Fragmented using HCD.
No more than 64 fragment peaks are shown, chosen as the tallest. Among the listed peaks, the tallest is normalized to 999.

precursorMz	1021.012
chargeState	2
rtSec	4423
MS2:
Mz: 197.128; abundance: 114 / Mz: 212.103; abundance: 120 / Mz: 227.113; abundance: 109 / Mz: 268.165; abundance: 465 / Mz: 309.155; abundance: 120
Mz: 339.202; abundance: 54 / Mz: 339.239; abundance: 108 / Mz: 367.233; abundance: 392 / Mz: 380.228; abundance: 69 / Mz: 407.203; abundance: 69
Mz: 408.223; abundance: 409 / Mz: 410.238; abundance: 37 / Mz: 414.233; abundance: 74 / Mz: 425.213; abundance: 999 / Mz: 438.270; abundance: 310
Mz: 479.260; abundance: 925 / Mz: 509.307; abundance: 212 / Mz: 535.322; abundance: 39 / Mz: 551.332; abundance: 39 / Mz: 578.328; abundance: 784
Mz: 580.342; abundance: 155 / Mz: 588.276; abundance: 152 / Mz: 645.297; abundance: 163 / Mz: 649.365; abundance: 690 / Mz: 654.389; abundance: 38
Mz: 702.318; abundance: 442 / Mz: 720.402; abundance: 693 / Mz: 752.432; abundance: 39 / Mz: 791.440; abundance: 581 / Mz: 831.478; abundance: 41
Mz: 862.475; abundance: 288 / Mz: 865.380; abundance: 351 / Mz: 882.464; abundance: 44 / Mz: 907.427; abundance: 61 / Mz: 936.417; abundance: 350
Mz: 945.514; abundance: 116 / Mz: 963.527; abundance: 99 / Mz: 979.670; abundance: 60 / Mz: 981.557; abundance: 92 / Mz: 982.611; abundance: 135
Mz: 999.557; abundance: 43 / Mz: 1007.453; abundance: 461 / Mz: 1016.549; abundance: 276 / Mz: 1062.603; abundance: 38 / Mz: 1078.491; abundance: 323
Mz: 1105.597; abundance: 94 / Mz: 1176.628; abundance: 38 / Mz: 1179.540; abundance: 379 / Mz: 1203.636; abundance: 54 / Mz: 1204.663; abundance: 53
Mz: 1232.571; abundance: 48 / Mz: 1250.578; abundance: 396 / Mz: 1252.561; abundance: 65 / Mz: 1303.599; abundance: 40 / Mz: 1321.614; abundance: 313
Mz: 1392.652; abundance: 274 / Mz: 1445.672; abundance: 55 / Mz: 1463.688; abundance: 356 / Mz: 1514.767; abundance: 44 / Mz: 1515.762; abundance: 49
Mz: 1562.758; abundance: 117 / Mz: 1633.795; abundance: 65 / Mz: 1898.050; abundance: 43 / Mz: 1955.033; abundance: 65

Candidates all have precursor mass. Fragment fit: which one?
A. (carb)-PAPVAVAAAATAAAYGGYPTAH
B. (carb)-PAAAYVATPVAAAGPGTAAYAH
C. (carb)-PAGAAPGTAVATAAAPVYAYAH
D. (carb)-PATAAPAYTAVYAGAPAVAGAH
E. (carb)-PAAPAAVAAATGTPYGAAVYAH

(carb)-PAPVAVAAAATAAAYGGYPTAH, labeled A. The b and y ion matches total 28 for A, 2 for B, 2 for C, 2 for D and 2 for E.

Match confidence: 99%
Peak labels: 197.128 -> internal PV; 212.103 -> b2; 227.113 -> y2; 268.165 -> internal APV; 309.155 -> b3; 339.202 -> internal APVA; 367.233 -> internal PVAV; 380.228 -> a4; 407.203 -> y4-18; 408.223 -> b4; 425.213 -> y4; 438.270 -> internal PVAVA; 479.260 -> b5; 509.307 -> internal PVAVAA; 578.328 -> b6; 588.276 -> y5; 645.297 -> y6; 649.365 -> b7; 702.318 -> y7; 720.402 -> b8; 791.440 -> b9; 862.475 -> b10; 865.380 -> y8; 936.417 -> y9; 945.514 -> b11-18; 963.527 -> b11; 1007.453 -> y10; 1016.549 -> b12-18; 1078.491 -> y11; 1105.597 -> b13; 1176.628 -> b14; 1179.540 -> y12; 1232.571 -> y13-18; 1250.578 -> y13; 1303.599 -> y14-18; 1321.614 -> y14; 1392.652 -> y15; 1445.672 -> y16-18; 1463.688 -> y16; 1562.758 -> y17; 1633.795 -> y18